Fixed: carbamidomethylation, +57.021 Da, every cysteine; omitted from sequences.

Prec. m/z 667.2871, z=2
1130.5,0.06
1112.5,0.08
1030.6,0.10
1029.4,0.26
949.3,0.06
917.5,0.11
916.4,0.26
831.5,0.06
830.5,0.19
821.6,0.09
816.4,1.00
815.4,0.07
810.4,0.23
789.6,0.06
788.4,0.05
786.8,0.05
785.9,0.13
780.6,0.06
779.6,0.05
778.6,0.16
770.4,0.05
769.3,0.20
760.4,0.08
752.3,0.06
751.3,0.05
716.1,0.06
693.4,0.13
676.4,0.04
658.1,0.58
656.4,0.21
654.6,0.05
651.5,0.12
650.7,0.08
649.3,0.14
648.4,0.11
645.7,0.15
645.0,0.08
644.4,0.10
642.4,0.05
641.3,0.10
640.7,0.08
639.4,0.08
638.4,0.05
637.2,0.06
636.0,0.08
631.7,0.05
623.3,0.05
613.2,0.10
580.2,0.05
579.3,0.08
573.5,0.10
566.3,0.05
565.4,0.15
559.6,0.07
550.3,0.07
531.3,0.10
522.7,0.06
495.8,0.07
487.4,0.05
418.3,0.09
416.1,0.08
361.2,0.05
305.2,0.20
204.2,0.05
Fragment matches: none made
ID: not identified
Precursor neutral mass: 1332.560 Da

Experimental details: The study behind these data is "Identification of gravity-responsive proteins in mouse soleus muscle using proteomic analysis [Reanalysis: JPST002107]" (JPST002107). The material is from Mus musculus. Sample conditions: strain: C57BL/6J; material: soleus muscle; treatment: hypergravity. Digest: trypsin. MS instrument: LTQ Orbitrap Elite. Fragment tolerance: 0.5 m/z.